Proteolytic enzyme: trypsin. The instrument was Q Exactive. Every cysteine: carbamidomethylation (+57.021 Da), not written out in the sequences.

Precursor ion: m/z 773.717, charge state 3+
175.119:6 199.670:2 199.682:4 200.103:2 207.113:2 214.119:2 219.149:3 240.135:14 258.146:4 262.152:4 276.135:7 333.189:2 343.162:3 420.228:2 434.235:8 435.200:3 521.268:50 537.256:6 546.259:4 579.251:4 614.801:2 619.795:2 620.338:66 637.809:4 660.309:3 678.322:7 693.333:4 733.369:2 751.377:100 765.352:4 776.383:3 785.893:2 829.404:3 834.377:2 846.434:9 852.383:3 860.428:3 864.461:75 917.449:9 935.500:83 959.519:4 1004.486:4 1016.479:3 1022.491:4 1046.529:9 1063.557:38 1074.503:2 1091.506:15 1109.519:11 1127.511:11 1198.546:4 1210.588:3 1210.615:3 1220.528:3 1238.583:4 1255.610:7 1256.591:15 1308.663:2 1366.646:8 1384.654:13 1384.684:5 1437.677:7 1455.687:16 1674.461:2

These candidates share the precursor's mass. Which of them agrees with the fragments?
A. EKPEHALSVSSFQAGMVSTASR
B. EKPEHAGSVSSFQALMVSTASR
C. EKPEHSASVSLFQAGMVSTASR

It is B, EKPEHAGSVSSFQALMVSTASR. Matched b and y ions: 8 for A, 19 for B and 8 for C.

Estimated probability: 0.95
Fragment annotation:
| m/z | ion |
|---|---|
| 175.119 | y1 |
| 262.152 | y2 |
| 333.189 | y3 |
| 434.235 | y4 |
| 521.268 | y5 |
| 620.338 | y6 |
| 751.377 | y7 |
| 864.461 | y8 |
| 935.500 | y9 |
| 1063.557 | y10 |
| 1210.615 | y11 |
| 1384.684 | y13 |
| 785.893 | y15^2 |
| 258.146 | b2 |
| 1022.491 | b10 |
| 1109.519 | b11 |
| 1256.591 | b12 |
| 1384.654 | b13 |
| 1455.687 | b14 |
| 733.369 | y7-18 |
| 1046.529 | y10-17 |
| 240.135 | b2-18 |
| 917.449 | b9-18 |
| 1004.486 | b10-18 |
| 1091.506 | b11-18 |
| 546.259 | b11-18^2 |
| 1238.583 | b12-18 |
| 619.795 | b12-18^2 |
| 1366.646 | b13-18 |
| 1437.677 | b14-18 |
| 776.383 | b15-17^2 |
| 200.103 | int(QA) |
| 276.135 | int(FQ) |
| 435.200 | int(PEHA) |
| 579.251 | int(PEHAGS) |